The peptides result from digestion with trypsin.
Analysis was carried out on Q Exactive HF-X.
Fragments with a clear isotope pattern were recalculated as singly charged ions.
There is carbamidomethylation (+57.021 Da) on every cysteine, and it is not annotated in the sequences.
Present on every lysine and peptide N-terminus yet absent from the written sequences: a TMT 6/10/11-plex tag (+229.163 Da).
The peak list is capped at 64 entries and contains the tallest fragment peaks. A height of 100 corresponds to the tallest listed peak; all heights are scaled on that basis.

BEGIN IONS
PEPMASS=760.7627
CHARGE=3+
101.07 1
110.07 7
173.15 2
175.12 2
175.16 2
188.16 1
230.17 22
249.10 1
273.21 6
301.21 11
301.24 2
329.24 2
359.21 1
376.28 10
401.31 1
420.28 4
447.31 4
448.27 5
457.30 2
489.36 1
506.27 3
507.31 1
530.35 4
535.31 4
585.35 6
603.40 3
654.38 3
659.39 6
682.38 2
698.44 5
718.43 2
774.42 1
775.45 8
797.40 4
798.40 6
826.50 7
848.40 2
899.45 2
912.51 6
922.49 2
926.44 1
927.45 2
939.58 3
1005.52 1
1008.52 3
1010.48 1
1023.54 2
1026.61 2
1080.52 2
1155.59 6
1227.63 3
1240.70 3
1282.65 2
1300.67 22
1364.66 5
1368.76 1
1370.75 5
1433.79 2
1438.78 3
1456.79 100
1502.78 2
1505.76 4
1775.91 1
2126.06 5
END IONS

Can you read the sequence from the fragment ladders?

Precursor at m/z 760.7627 and 3+, hence neutral mass 2279.266 Da.

In the y series, reading runs from the C-terminus and begins at water plus a proton (19.018):
y1 376.28: +357.26 = K(+229.16)
y2 489.36: +113.08 = L/I
y3 603.40: +114.04 = N
y4 718.43: +115.03 = D
y5 775.45: +57.02 = G
y6 912.51: +137.06 = H
y8 1155.59: +243.08 = a gap that may be D + Q, or E + N (this step gives no order)
What remains between the final y ion and the whole peptide (MH+)? 1124.68 = an unassigned stretch

Reading from the N-terminal end, the b series starts at a proton (1.007):
b1 329.24: +328.23 = V with the terminal +229.16
b2 457.30: +128.06 = Q
b3 585.35: +128.05 = Q
b4 698.44: +113.09 = L/I
b5 826.50: +128.06 = Q
b6 939.58: +113.08 = L/I
b7 1026.61: +87.03 = S
b9 1240.70: +214.09 = a gap that may be D + V (this step gives no order)
b10 1368.76: +128.06 = Q

Joining the ladders at b 1026.61 and y 1155.59: 99.08 = V
Joining the ladders at b 1240.70 and y 1155.59: 115.01 = D

We match the spectrum to VQQLQISVDQHGDNLK, calculated mass 2279.264 Da. These steps cannot tell L from I.

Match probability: 99%
Matched peaks: 101.07: Imm-Q, 110.07: Imm-H, 230.17: cleaved tag, 301.24: a1, 329.24: b1, 376.28: y1, 457.30: b2, 489.36: y2, 585.35: b3, 603.40: y3, 698.44: b4, 718.43: y4, 775.45: y5, 826.50: b5, 912.51: y6, 939.58: b6, 1023.54: y7-NH3, 1026.61: b7, 1155.59: y8, 1240.70: b9, 1368.76: b10